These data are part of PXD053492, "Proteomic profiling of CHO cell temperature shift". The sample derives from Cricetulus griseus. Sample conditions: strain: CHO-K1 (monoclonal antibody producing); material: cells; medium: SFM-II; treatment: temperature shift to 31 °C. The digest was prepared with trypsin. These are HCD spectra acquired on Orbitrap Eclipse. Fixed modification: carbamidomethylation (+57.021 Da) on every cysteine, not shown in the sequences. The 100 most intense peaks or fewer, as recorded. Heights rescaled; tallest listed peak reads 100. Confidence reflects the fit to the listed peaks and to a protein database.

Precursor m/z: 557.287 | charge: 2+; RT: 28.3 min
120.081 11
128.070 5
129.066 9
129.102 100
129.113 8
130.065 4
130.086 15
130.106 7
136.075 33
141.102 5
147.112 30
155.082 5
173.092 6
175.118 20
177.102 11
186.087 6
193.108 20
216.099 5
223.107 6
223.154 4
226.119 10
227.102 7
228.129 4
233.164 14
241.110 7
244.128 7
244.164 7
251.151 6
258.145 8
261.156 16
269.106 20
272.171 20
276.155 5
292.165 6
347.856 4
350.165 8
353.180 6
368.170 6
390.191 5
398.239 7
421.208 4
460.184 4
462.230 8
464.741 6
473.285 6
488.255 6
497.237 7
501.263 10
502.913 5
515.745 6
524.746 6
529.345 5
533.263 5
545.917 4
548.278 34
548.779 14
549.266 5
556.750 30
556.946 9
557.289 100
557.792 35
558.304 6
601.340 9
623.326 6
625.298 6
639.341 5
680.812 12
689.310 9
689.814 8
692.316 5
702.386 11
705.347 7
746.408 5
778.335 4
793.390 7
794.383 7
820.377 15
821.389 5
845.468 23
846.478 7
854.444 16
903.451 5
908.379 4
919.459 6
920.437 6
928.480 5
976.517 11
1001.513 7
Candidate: HMVLAATENK
ID confidence: high
Modified residues: none; Intensity explained: 45%; Bond coverage: 7 of 9; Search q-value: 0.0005; Order not shown by the fragments: L4-A6
Ion assignments:
147.112: y1
261.156: y2
390.191: y3
746.408: y7
845.468: y8
976.517: y9
269.106: b2
368.170: b3
623.326: b6
129.102: y1-H2O
130.086: y1-NH3
244.128: y2-NH3
350.165: b3-H2O
241.110: a2
548.278: precursor-H2O++
557.289: precursor++
548.779: precursor-H2O++ M+1
557.792: precursor++ M+1
846.478: y8 M+1